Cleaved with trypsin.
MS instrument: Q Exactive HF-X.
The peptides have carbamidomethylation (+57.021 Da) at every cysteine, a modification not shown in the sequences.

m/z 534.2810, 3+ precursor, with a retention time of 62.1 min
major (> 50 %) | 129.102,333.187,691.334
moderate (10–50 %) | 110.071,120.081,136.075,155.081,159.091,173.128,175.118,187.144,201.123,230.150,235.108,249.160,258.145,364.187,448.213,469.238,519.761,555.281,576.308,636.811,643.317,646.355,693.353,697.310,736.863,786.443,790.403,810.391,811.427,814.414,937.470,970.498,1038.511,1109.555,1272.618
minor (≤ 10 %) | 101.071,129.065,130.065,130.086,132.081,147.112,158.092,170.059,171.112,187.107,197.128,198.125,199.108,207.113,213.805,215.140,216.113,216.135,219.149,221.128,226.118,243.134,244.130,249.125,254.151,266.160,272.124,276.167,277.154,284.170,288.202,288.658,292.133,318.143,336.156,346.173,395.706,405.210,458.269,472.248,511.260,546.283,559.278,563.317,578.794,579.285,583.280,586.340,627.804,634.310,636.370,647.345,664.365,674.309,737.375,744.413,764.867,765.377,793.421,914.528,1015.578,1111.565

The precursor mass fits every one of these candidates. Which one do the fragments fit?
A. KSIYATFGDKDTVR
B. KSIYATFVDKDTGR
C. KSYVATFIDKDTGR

Candidate B.

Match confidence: 0.99
Annotated peaks: 175.118 [y1], 333.187 [y3], 448.213 [y4], 576.308 [y5], 288.658 [y5^2], 691.334 [y6], 346.173 [y6^2], 790.403 [y7], 395.706 [y7^2], 937.470 [y8], 469.238 [y8^2], 1038.511 [y9], 519.761 [y9^2], 1109.555 [y10], 555.281 [y10^2], 1272.618 [y11], 636.811 [y11^2], 693.353 [y12^2], 736.863 [y13^2], 216.135 [b2], 563.317 [b5], 664.365 [b6], 811.427 [b7], 158.092 [y1-NH3], 559.278 [y5-NH3], 674.309 [y6-NH3], 627.804 [y11-H2O^2], 198.125 [b2-H2O], 199.108 [b2-NH3], 646.355 [b6-H2O], 793.421 [b7-H2O], 636.370 [a6], 173.128 [int. SI-CO], 201.123 [int. SI], 207.113 [int. YA-CO], 221.128 [int. TF-CO], 235.108 [int. YA], 244.130 [int. DK], 249.125 [int. TF], 249.160 [int. IY-CO], 277.154 [int. IY], 318.143 [int. YAT-H2O], 336.156 [int. YAT], 364.187 [int. SIY], 120.081 [immonium F], 136.075 [immonium Y]